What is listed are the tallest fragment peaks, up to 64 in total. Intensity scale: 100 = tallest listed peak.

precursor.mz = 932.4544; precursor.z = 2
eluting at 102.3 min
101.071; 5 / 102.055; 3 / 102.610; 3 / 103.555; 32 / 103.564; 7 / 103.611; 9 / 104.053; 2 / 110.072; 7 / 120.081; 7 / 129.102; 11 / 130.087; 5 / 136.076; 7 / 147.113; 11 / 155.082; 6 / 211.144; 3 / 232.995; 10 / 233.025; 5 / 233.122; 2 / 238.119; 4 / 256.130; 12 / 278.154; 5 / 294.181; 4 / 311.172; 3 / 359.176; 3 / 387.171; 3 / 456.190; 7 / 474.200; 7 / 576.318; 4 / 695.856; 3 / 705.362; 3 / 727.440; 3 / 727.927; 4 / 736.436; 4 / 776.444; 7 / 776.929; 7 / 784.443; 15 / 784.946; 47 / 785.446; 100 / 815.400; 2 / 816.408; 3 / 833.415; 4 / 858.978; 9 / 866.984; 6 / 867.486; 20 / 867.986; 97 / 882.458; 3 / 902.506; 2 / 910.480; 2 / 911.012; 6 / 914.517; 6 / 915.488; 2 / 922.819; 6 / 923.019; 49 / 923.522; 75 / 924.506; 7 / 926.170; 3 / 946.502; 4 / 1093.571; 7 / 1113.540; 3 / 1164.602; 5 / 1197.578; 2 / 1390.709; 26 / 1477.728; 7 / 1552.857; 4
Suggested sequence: PGTMSPEAFLQEAQVMK (99%)
Modifications: none | Molecular formula: C81H130N20O26S2 | Calculated mass: 1862.8907 Da | Matched intensity: 21% | Cleavages seen: 12 of 16 | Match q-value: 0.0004 | From protein: Proto-oncogene tyrosine-protein kinase Src (Src, P05480) | Location: 301-317 | Measured neutral mass: 1862.894 Da | Residues whose order the peaks leave open: P1-G2, P6-E7, A13-V15
Fragment annotation:
- y(1), 147.113
- y(2), 278.154
- y(5), 576.318
- y(6), 705.362
- y(7), 833.415
- y(8), 946.502
- y(9), 1093.571
- y(10), 1164.602
- y(12), 1390.709
- y(12)++, 695.856
- y(13), 1477.728
- b(2), 155.082
- b(3), 256.130
- b(4), 387.171
- b(5), 474.200
- y(1)-H2O, 129.102
- y(1)-NH3, 130.087
- y(7)-H2O, 815.400
- b(3)-H2O, 238.119
- b(5)-H2O, 456.190
- a(4), 359.176
- imm(Q), 101.071
- imm(E), 102.055
- imm(M), 104.053
- imm(F), 120.081

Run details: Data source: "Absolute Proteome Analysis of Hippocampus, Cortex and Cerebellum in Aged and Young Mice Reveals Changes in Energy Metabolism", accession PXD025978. Origin (species): Mus musculus. The sample: strain: C57BL/10J; extract: SDS lysate, MED FASP LysC and trypsin digest. The proteins were cleaved with trypsin. The instrument was Q Exactive HF, and the fragmentation method was HCD.